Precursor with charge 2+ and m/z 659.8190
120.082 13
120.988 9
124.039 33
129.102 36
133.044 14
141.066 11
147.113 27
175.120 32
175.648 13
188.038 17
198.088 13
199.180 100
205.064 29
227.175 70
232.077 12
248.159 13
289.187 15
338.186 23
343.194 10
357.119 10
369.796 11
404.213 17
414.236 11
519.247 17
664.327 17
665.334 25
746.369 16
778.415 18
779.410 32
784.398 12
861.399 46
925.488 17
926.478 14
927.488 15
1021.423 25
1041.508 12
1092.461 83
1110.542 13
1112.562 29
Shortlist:
1. ILAC[Carbamidomethyl]DNLDDAAK: 0.99
PTMs: carbamidomethylation on C4
Elemental formula: C54H91N15O21S
Monoisotopic mass: 1317.6235 Da
Precursor error: -0.0 ppm
Matched intensity: 48%
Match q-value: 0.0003
Precursor neutral mass: 1317.623 Da
Residues whose order the peaks leave open: N6-D8
Assigned peaks: 129.10 = y1-H2O+ | 133.04 = imm. C(cam) | 147.11 = y1+ | 199.18 = a2+ | 227.18 = b2+ | 289.19 = y3+ | 404.21 = y4+ | 746.37 = y7+ | 861.40 = y8+ | 1021.42 = y9+ | 1092.46 = y10+

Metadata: Digestion: trypsin. Run on Q Exactive HF.